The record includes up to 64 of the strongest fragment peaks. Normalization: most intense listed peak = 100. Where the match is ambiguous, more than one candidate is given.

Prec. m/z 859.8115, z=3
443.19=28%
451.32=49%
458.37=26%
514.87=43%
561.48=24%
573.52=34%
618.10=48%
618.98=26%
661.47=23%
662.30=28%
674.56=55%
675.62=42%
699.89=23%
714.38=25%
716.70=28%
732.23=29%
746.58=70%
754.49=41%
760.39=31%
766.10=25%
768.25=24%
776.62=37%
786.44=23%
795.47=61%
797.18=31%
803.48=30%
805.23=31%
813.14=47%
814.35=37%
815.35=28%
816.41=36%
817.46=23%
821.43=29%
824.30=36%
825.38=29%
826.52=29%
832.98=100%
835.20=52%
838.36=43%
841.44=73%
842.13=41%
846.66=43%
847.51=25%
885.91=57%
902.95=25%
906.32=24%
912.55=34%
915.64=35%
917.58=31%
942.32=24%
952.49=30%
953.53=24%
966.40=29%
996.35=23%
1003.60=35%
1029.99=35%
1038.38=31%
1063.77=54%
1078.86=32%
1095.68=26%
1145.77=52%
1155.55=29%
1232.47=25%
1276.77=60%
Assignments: none made
Potential peptides: no reliable match

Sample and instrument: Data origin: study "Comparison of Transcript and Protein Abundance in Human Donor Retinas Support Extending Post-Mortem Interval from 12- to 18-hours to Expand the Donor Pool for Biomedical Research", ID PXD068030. The sample material stems from Homo sapiens. The sample: material: retina (macular punch inferior to fovea); mixed in multiplex: post-mortem interval 12 h and 18 h, 7 donors; fraction: high pH fraction 32% acetonitrile. The sample was digested using trypsin. Mass spectrometer: Orbitrap Eclipse. Fragmentation method: CID. The fragment scans are low resolution (about ±0.5 m/z).